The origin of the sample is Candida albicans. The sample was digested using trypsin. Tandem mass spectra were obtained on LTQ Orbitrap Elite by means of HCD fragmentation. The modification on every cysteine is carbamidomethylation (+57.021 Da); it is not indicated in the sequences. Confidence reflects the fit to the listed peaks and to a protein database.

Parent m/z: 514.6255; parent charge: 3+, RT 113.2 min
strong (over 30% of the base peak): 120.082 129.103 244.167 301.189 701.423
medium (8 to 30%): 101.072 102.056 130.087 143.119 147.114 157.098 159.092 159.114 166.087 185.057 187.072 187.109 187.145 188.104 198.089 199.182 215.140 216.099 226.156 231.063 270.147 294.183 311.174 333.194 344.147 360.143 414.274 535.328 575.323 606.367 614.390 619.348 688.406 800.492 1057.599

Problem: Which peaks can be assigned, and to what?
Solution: 701.423: y7, 129.103: a2, 301.189: y3, 244.167: y2, 159.114: int VS-CO, 614.390: y6, 147.114: y1, 414.274: y4, 216.099: int NT, 157.098: b2, 187.145: int TL-CO, 187.109: int VS, 800.492: y8, 198.089: int NT-H2O, 215.140: int TL, 130.087: y1-NH3, 226.156: y2-H2O, 188.104: int NT-CO, 1057.599: y11, 187.072: int AD

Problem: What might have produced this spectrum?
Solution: GVNTLADAVSVTLGPK
Confidence: high

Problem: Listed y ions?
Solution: y1, y2, y3, y4, y6, y7, y8 and y11.

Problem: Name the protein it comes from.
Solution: Heat shock protein 60, mitochondrial (HSP60, O74261), residues 35 to 50.

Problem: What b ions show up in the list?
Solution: b2.